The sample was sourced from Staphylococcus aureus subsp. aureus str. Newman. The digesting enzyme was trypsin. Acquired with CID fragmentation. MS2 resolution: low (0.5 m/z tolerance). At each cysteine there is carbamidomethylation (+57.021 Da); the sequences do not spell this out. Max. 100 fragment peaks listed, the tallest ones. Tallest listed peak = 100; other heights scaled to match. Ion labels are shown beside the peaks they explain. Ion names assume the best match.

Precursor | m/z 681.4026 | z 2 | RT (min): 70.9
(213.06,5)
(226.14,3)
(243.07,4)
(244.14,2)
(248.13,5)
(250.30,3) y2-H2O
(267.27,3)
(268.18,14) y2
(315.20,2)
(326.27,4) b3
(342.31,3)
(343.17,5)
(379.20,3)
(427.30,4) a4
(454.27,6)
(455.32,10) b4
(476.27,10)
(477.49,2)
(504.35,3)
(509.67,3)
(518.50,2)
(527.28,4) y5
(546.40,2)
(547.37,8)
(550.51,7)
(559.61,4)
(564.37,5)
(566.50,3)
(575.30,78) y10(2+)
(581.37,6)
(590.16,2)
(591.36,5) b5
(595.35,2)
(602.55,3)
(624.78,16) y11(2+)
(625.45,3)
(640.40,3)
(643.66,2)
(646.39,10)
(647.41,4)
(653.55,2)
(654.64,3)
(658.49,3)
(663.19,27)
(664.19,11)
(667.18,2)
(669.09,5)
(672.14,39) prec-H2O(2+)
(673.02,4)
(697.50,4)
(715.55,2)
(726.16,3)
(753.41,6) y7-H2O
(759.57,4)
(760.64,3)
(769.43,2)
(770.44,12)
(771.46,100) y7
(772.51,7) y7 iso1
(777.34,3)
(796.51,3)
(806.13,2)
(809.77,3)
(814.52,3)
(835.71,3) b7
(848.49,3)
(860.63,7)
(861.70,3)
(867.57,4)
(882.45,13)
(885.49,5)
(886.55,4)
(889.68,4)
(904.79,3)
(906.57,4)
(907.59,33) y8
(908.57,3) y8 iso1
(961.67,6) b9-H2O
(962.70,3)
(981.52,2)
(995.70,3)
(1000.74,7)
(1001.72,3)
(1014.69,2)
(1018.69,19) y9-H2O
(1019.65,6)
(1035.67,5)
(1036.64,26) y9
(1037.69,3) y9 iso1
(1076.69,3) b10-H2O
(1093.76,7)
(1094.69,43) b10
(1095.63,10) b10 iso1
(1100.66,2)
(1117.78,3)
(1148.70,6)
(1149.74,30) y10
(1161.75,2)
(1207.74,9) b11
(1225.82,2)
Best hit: LVIEK[Label:13C(6)15N(2)]PFGSDLK[Label:13C(6)15N(2)] (confidence 0.99)
Modified residues: a heavy SILAC label on K5 and a heavy SILAC label on K12
Formula: C51[13C]12H104N10[15N]4O18
Calculated mass: 1360.7937 Da
Precursor mass error: -2.2 ppm
Explained intensity: 59%
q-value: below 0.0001
Measured neutral mass: 1360.791 Da
Order not fixed by the main ion series: P6-F7, G8-D10